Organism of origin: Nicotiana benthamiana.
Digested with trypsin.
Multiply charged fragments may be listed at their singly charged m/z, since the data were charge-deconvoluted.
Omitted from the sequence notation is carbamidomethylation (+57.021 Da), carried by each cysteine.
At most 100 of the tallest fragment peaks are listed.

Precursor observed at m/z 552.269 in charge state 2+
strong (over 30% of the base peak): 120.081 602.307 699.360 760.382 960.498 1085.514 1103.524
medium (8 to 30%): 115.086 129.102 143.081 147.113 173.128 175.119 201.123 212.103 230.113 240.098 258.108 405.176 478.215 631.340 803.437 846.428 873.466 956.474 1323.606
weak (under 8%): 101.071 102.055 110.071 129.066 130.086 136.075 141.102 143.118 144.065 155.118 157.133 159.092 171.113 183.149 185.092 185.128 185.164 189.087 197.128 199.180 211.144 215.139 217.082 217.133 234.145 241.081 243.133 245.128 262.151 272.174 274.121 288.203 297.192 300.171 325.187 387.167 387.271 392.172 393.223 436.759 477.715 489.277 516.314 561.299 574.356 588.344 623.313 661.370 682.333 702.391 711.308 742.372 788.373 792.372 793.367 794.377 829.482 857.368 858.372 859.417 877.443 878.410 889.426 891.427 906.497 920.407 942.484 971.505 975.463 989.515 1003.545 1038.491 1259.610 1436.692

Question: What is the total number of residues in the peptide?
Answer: Length: 9 residues.

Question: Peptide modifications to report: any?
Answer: No modification to report.

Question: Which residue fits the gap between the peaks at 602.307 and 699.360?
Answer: With a residue mass of 97.053, proline (P) matches the gap of 97.053.

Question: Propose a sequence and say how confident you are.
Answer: QEFPPLCGR (high, 99%)

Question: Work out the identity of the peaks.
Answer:
m/z 101.071: a1+
m/z 102.055: Imm-E
m/z 120.081: Imm-F
m/z 175.119: y1+
m/z 230.113: a2+
m/z 240.098: b2-H2O+
m/z 241.081: b2-NH3+
m/z 258.108: b2+
m/z 387.167: b3-H2O+
m/z 392.172: y3+
m/z 405.176: b3+
m/z 602.307: y5+
m/z 682.333: y6-NH3+
m/z 699.360: y6+
m/z 846.428: y7+
m/z 975.463: y8+
m/z 1103.524: precursor+

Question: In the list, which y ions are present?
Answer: y1, y3, y5, y6, y7 and y8.

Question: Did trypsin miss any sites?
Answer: No missed sites.

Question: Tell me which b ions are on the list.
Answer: b2 and b3.

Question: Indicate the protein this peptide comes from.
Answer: Splicing factor 3B subunit 3-like (LOC104243777, A0A1U7Y2G3, Nicotiana sylvestris), residues 1145 to 1153; it is shared, with other genes numbering 2.